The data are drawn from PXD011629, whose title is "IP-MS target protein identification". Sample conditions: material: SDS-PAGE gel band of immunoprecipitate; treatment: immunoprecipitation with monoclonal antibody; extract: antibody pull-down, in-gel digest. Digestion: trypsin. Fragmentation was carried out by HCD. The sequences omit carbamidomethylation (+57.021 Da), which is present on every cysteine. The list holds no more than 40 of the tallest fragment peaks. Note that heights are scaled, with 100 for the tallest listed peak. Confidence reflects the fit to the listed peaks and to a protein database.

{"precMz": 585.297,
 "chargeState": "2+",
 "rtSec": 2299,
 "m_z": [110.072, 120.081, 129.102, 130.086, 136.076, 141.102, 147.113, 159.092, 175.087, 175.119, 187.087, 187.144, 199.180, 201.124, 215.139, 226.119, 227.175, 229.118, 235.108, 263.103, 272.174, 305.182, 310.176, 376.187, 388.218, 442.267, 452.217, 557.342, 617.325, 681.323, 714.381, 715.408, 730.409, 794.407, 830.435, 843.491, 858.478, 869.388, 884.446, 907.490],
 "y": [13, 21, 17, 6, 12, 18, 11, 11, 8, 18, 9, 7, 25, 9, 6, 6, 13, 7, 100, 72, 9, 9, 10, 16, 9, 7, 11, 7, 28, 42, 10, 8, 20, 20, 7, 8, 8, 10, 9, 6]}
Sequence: DFLITQM[Oxidation]TGK
Certainty: high, 99%
Calculated monoisotopic mass: 1168.5798 Da; Bonds covered: 6 of 9; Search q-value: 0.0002; Stretches of unproven order: D1-F2, T5-Q6, T8-G9
Peaks accounted for: y1 147.113, y3 305.182, y4 452.217, y6 681.323, y7 794.407, y8 907.490, b2 263.103, b3 376.187, y1-H2O 129.102, y1-NH3 130.086, y4-CH4SO 388.218, y6-CH4SO 617.325, y7-CH4SO 730.409, y8-CH4SO 843.491, a2 235.108, int(IT-CO) 187.144, int(LI-CO) 199.180, int(IT) 215.139, int(LI) 227.175, Imm-F 120.081